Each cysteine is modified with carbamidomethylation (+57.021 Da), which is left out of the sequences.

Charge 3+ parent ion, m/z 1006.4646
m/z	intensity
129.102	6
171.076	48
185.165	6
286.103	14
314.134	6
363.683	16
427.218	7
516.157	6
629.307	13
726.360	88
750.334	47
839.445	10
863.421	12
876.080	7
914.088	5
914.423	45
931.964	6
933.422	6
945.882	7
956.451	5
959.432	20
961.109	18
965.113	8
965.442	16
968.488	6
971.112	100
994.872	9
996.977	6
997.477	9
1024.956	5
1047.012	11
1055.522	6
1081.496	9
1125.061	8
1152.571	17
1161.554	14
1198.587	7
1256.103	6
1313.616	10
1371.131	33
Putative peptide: LVSAEGSHPDPAPFCADNPSELPPPMER, high
Chemical formula: C130H197N35O44S2
Share of listed intensity explained: 28%
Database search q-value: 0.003
Protein match: Segment polarity protein dishevelled homolog DVL-3 (DVL3, Q92997)
Taxon: Homo sapiens
Annotation:
a2+: 185.165
int. PSE: 314.134
y6++: 363.683
int. PSEL: 427.218
y5+: 629.307
y6+: 726.360
y7+: 839.445
y8+: 968.488
y9+: 1055.522
y10+: 1152.571
b12+: 1161.554

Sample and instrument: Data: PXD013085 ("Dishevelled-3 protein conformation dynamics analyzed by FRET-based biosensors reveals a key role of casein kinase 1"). The specimen is from Homo sapiens. Sample conditions: strain: HEK293; material: immunoprecipitated FLAG-DVL3 gel band from cells; genotype: FLAG-DVL3 overexpression; extract: TiO2 phosphopeptide enrichment; method: nanoLC-MS/MS DDA HCD, 65 min gradient. Proteins were cut into peptides with trypsin. The fragments were produced by HCD.